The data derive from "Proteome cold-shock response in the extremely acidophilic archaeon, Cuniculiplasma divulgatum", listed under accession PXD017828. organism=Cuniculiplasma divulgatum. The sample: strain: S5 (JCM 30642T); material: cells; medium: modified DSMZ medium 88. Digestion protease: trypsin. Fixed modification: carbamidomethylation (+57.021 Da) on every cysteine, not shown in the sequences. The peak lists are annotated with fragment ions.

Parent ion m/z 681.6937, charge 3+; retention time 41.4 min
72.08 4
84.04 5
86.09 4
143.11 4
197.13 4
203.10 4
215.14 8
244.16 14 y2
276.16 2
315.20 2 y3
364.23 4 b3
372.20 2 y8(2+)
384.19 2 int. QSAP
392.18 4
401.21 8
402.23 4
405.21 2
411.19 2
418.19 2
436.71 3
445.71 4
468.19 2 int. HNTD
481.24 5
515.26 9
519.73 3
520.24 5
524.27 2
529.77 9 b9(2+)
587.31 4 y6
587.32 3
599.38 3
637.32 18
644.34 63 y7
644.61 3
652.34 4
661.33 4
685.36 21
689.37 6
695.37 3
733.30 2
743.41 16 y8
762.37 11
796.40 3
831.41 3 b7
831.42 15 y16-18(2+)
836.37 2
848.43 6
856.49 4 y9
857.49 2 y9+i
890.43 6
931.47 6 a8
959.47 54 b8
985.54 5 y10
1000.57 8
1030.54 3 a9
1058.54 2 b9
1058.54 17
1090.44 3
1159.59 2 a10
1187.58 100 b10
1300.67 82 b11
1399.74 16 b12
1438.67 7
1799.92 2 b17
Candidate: ILHHNTDQVELVGGQSAPK [confident]
PTMs: none; Molecular formula: C88H143N27O29; Precursor mass error: +2.3 ppm; Matched intensity: 66%; Bond coverage: 10 of 18; Source protein: S-adenosylmethionine synthetase (CPM_0006, A0A1N5RYP3); Observed mass: 2042.059 Da; Residues whose order the peaks leave open: I1-H3, H4-D7, G14-S16, P18-K19